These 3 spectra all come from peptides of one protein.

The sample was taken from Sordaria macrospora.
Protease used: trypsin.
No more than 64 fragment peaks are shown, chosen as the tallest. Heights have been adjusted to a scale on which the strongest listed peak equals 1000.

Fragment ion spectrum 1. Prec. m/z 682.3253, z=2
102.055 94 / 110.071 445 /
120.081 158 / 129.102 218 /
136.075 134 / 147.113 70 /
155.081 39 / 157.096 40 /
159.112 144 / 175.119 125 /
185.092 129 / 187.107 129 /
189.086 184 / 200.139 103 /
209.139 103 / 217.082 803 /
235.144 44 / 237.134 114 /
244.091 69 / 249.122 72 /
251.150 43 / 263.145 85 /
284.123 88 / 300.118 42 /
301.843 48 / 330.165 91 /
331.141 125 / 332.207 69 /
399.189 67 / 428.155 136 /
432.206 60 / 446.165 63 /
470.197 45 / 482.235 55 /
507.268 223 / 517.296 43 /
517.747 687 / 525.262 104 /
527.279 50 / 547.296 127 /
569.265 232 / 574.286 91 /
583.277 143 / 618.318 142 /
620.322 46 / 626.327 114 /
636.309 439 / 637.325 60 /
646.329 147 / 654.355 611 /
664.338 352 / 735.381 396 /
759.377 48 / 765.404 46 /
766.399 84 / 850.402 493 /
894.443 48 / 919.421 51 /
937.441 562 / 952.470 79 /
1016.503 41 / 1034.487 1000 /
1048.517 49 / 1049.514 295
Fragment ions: 175.12 is y1 +R, 507.27 is y5, 636.31 is y6 +E, 735.38 is y7 +V, 850.40 is y8 +N(deam), 937.44 is y9 +S, 1034.49 is y10 +P, 517.75 is y10(2+), 574.29 is y11(2+) +L, 217.08 is b2 +SE, 330.17 is b3 +L, 919.42 is y9-H2O, 189.09 is a2, 157.10 is int PS-CO, 185.09 is int PS, 244.09 is int EGG, 300.12 is int PSN(deam), 399.19 is int PSN(deam)V, 102.06 is Imm-E, 120.08 is Imm-F
Proposed peptide: SELPSN(deam)VEGGAFR
Conf.: 99%

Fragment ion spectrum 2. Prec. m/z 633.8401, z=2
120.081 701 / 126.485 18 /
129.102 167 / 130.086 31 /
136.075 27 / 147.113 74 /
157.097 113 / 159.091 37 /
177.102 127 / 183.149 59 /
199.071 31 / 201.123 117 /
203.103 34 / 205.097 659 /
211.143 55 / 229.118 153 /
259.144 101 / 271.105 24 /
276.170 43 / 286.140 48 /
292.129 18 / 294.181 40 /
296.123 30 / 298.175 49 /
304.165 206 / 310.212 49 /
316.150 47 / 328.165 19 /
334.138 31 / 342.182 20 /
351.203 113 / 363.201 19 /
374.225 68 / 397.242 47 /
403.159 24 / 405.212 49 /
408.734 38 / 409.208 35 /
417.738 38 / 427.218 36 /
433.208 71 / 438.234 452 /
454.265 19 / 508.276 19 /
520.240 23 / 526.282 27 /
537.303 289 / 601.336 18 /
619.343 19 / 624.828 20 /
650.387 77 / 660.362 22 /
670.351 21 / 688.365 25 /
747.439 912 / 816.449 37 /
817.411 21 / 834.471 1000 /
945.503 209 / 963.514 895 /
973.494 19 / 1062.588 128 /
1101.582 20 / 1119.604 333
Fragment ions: 147.11 is y1 +K, 294.18 is y2 +F, 351.20 is y3 +G, 438.23 is y4 +S, 537.30 is y5 +V, 650.39 is y6 +I, 747.44 is y7 +P, 374.23 is y7(2+), 834.47 is y8 +S, 417.74 is y8(2+), 963.51 is y9 +E, 1062.59 is y10 +V, 1119.60 is y11 +G, 205.10 is b2 +FG, 304.17 is b3 +V, 433.21 is b4 +E, 520.24 is b5 +S, 973.49 is b10, 129.10 is y1-H2O, 130.09 is y1-NH3, 408.73 is y8-H2O(2+), 945.50 is y9-H2O, 177.10 is a2, 276.17 is a3, 405.21 is a4, 624.83 is prec-H2O(2+), 157.10 is int GV, 183.15 is int PI-CO, 201.12 is int VE-CO, 211.14 is int PI, 229.12 is int VE, 286.14 is int GVE, 292.13 is int SGF, 298.18 is int SPI, 310.21 is int PIV, 316.15 is int VES, 397.24 is int SPIV, 427.22 is int ESPI, 454.27 is int PIVSG, 601.34 is int PIVSGF, 120.08 is Imm-F
Proposed peptide: FGVESPIVSGFK
Conf.: 99%

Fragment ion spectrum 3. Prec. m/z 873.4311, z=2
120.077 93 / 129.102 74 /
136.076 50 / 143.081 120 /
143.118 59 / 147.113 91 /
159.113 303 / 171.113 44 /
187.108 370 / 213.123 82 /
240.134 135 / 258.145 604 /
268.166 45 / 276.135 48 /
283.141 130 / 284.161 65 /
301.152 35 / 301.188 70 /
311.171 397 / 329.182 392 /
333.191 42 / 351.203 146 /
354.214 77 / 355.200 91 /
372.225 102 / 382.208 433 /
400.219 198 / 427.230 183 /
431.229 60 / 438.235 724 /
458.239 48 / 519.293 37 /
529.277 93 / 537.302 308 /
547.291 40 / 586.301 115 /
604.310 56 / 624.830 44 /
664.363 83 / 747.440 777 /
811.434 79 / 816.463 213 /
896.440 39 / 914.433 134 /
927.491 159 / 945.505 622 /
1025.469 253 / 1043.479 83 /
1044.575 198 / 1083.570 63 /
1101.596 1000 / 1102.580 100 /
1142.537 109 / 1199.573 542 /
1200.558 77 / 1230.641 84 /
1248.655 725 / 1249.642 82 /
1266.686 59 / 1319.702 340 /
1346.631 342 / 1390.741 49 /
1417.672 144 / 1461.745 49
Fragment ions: 147.11 is y1 +K, 351.20 is y3 +GF, 438.24 is y4 +S, 537.30 is y5 +V, 747.44 is y7 +PI, 914.43 is y8 +S(ph), 1043.48 is y9 +E, 1142.54 is y10 +V, 1199.57 is y11 +G, 1346.63 is y12 +F, 1417.67 is y13 +A, 187.11 is b2 +SV, 258.15 is b3 +A, 329.18 is b4 +A, 400.22 is b5 +A, 547.29 is b6 +F, 604.31 is b7 +G, 129.10 is y1-H2O, 333.19 is y3-H2O, 519.29 is y5-H2O, 816.46 is y8-H3PO4, 945.51 is y9-H3PO4, 1025.47 is y9-H2O, 1044.58 is y10-H3PO4, 1101.60 is y11-H3PO4, 1248.66 is y12-H3PO4, 624.83 is y12-H3PO4(2+), 1319.70 is y13-H3PO4, 1390.74 is y14-H3PO4, 240.13 is b3-H2O, 311.17 is b4-H2O, 382.21 is b5-H2O, 529.28 is b6-H2O, 586.30 is b7-H2O, 159.11 is a2, 301.19 is a4, 372.23 is a5, 143.08 is int AA, 143.12 is int VA-CO, 171.11 is int VA, 276.14 is int AFG
Proposed peptide: SVAAAFGVES(ph)PIVSGFK
Conf.: 99%

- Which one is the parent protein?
  60S ribosomal protein L13 (SMACR_12601, A0A8S8ZXY5).

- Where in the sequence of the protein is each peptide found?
  SVAAAFGVESPIVSGFK (150-166), FGVESPIVSGFK (155-166), SELPSNVEGGAFR (171-183).

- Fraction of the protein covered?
  The coverage comes to 30 of 214 residues, or 14%.